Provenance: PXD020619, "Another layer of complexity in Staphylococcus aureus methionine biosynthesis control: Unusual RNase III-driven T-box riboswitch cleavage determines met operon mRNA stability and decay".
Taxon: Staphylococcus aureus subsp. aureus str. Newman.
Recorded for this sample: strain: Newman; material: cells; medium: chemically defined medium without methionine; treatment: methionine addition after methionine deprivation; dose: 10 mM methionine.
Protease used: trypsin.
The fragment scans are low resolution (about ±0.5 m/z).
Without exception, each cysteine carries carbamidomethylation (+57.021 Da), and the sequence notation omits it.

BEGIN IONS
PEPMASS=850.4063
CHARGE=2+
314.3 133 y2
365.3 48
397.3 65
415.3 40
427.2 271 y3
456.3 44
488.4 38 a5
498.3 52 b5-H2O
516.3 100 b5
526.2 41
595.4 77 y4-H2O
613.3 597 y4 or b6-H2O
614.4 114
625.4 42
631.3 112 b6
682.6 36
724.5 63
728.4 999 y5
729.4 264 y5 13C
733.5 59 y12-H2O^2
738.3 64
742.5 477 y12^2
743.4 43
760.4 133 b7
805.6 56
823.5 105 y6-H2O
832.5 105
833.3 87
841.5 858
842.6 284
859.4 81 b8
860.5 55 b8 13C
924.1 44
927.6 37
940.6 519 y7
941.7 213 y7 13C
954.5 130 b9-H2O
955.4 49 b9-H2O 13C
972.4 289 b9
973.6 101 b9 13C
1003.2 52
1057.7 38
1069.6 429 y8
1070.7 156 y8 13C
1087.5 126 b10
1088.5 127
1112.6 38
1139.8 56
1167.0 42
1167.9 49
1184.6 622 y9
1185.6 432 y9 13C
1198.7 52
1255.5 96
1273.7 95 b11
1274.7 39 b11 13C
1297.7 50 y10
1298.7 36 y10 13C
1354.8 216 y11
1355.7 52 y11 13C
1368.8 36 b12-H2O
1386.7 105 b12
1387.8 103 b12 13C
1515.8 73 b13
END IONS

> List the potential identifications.
TDEGLDEVIDWIER(+10)
Match confidence: almost certain

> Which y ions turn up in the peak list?
y2, y3, y5, y7, y8, y9, y10, y11 and y12.

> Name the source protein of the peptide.
Urease accessory protein UreG (ureG, A6QJD3), residues 183 to 196.